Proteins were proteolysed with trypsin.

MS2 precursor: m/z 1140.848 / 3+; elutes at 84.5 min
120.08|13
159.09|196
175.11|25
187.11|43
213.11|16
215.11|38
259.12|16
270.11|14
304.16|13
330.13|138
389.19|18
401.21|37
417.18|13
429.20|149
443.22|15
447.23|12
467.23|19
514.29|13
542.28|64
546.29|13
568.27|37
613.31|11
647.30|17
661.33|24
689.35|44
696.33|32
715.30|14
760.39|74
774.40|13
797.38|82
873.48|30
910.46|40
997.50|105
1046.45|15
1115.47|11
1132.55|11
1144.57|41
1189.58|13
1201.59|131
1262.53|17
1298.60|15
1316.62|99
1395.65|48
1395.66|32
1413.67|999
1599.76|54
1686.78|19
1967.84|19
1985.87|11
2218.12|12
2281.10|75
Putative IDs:
#1 DVDVIFALDNSADTEESWPN[+0.9840]GFSLTQTYER [firm, 99%]
Modified residues: deamidation on N20
Chemical formula: C150H218N36O56
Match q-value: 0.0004
Observed mass: 3419.522 Da
Order taken from the database: D1-V2, D9-S11, A12-E16, E29-R30
Peaks accounted for: 120.08 (Imm-F) | 159.09 (Imm-W) | 187.11 (a2+) | 215.11 (b2+) | 270.11 (PN[+0.9840]G internal) | 304.16 (y2+) | 330.13 (b3+) | 401.21 (a4+) | 417.18 (PN[+0.9840]GF internal) | 429.20 (b4+) | 447.23 (y7-NH3++) | 467.23 (y3+) | 514.29 (a5+) | 542.28 (b5+) | 568.27 (y4+) | 689.35 (b6+) | 696.33 (y5+) | 760.39 (b7+) | 797.38 (y6+) | 873.48 (b8+) | 910.46 (y7+) | 997.50 (y8+) | 1144.57 (y9+) | 1189.58 (b11+) | 1201.59 (y10+) | 1298.60 (y11-H2O+) | 1316.62 (y11+) | 1395.65 (y12-H2O+) | 1413.67 (y12+) | 1599.76 (y13+) | 1686.78 (y14+)